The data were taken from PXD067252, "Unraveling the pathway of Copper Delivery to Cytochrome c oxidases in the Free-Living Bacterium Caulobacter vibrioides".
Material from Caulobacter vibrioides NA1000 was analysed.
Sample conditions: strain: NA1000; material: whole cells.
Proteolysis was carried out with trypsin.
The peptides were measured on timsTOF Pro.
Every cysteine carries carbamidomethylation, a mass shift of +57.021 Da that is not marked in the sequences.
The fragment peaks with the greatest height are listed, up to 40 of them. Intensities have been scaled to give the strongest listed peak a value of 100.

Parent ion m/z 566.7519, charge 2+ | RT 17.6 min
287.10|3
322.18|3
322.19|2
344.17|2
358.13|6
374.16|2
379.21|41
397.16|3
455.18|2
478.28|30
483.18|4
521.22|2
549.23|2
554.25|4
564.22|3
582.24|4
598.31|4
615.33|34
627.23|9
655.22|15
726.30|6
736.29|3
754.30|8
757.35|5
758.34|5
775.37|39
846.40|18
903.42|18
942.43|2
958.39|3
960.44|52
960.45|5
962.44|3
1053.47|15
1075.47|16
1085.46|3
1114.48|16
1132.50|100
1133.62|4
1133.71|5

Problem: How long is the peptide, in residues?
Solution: 11 residues.

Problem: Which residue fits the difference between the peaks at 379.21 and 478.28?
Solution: A gap of 99.07 fits valine (V), residue mass 99.07.

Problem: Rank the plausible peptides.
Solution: GDGGACHVGFR
ID confidence: 0.99
Lower-ranked matches: none close

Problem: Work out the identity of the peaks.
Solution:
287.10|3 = b4
322.18|3 = n/a
322.19|2 = n/a
344.17|2 = n/a
358.13|6 = b5
374.16|2 = n/a
379.21|41 = y3
397.16|3 = internal-CHV
455.18|2 = n/a
478.28|30 = y4
483.18|4 = n/a
521.22|2 = n/a
549.23|2 = n/a
554.25|4 = n/a
564.22|3 = n/a
582.24|4 = n/a
598.31|4 = y5-NH3
615.33|34 = y5
627.23|9 = a7
655.22|15 = b7
726.30|6 = a8
736.29|3 = b8-H2O
754.30|8 = b8
757.35|5 = n/a
758.34|5 = y6-NH3
775.37|39 = y6
846.40|18 = y7
903.42|18 = y8
942.43|2 = n/a
958.39|3 = b10
960.44|52 = y9
960.45|5 = n/a
962.44|3 = n/a
1053.47|15 = n/a
1075.47|16 = y10
1085.46|3 = n/a
1114.48|16 = n/a
1132.50|100 = prec
1133.62|4 = n/a
1133.71|5 = n/a

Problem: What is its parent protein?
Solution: Phosphoribosyl-AMP cyclohydrolase (hisI, B8GZS0), residues 106 to 116.